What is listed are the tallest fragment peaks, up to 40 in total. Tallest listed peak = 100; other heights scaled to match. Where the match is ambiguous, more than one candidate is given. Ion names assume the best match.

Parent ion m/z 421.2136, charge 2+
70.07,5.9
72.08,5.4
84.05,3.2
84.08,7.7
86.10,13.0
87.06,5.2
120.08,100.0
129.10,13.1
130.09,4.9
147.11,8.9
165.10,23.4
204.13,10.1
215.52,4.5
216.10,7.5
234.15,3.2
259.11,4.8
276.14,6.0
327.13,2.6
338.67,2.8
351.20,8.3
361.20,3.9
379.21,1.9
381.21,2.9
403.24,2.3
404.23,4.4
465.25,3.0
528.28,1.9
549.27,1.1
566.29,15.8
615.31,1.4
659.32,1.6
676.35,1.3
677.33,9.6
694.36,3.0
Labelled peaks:
147.11  y1 +K
204.13  y2 +G
351.20  y3 +F
465.25  y4 +N
566.29  y5 +T
694.36  y6 +Q
276.14  b2 +FQ
129.10  y1-H2O
130.09  y1-NH3
549.27  y5-NH3
676.35  y6-H2O
677.33  y6-NH3
338.67  y6-H2O++
259.11  b2-NH3
216.10  int(TN)
84.05  immonium Q-NH3
84.08  immonium K-NH3
87.06  immonium N
120.08  immonium F
Candidate sequences:
#1 FQTNFGK, almost certain
Precursor error: -0.4 ppm; Backbone bonds with an ion: 6 of 6; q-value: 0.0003

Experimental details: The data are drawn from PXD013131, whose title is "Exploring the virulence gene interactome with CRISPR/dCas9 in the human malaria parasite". Taxon: Plasmodium falciparum 3D7. Recorded for this sample: strain: 3D7. The protein sample was treated with trypsin for digestion. Acquisition: HCD on Q Exactive HF-X.